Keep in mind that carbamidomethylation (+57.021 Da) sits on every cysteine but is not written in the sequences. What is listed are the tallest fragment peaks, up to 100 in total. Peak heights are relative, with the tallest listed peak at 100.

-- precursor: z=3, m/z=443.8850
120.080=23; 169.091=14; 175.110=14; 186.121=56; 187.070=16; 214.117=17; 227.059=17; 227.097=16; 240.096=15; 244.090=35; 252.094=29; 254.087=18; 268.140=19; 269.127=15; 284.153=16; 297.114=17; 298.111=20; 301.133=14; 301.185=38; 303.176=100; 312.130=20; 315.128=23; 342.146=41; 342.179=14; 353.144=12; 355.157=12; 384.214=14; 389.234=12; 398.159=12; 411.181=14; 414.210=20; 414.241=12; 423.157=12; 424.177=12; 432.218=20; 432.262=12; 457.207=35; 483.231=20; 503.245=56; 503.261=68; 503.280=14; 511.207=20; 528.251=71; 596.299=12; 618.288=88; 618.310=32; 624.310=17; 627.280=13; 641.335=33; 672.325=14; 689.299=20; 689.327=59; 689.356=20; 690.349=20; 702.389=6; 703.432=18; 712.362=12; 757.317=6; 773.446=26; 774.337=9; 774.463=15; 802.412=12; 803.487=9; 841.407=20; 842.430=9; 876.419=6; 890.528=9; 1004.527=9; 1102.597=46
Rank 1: NVQDAIADAEQR
Probability correct: 99%
Molecular formula: C53H88N18O22
Calculated mass: 1328.6321 Da
Share of listed intensity explained: 41%
Cleavages seen: 9 of 11
Protein match: Keratin, type II cytoskeletal 2 epidermal (KRT2, P35908)
Residues whose order the peaks leave open: N1-V2, Q11-R12
Marked peaks: a(2)+ at 186.121, b(2)+ at 214.117, y(5)-NH3++ at 301.133, y(2)+ at 303.176, b(3)+ at 342.179, y(3)-H2O+ at 414.210, y(3)+ at 432.218, b(4)+ at 457.207, y(4)+ at 503.261, b(5)-NH3+ at 511.207, b(5)+ at 528.251, y(5)+ at 618.288, b(6)-NH3+ at 624.310, b(6)+ at 641.335, y(6)+ at 689.327, b(7)+ at 712.362, y(7)+ at 802.412

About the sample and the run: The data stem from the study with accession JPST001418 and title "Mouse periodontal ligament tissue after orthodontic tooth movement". This one is from Mus musculus. Sample details: strain: C57BL/6J; material: periodontal ligament, mesial side (compression); treatment: orthodontic tooth movement (Ni-Ti coil spring, 25 gf); time: 14 days. The proteins had been digested by trypsin. The experiment used TripleTOF 5600 as its mass spectrometer.